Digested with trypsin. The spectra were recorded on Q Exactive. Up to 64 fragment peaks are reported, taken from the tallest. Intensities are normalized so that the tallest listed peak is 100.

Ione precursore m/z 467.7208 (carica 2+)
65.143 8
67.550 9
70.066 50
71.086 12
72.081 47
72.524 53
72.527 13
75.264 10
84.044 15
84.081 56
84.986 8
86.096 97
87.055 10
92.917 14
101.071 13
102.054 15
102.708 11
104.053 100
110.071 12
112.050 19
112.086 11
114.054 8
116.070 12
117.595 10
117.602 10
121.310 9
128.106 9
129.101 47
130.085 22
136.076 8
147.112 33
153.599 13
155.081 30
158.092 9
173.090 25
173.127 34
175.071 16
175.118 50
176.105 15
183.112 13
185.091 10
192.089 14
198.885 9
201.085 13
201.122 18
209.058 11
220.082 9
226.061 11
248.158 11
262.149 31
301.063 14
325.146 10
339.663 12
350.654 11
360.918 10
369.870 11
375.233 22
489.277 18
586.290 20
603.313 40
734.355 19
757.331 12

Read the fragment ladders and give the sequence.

The neutral mass is 933.427 Da for the 2+ precursor at m/z 467.7208.

In the y series, reading runs from the C-terminus and begins at water plus a proton (19.018):
y1 175.118: +156.100 = R
y2 262.149: +87.031 = S
y3 375.233: +113.084 = L/I
y4 489.277: +114.044 = N
y5 603.313: +114.036 = N
y6 734.355: +131.042 = M
What remains between the final y ion and the whole peptide (MH+)? 200.08 = possibly A + E, or C + P (order not shown)

These singly charged ions give only part of the sequence: [200.08]MNNLSR. Leu and Ile weigh the same, so both are written L.

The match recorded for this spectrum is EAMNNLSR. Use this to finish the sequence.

The gap of 200.08 is EA, calculated 200.080.
Peptide mass: 933.434 Da (calculated).

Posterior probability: 99%
Fragment annotation:
ion	m/z
y1	175.118
y2	262.149
y3	375.233
y4	489.277
y5	603.313
y6	734.355
b2	201.085
y1-17	158.092
y5-17	586.290
a1	102.054
a2	173.090
imm. E-18	84.044
imm. L/I	86.096
imm. N	87.055
imm. M	104.053
imm. R-17	112.086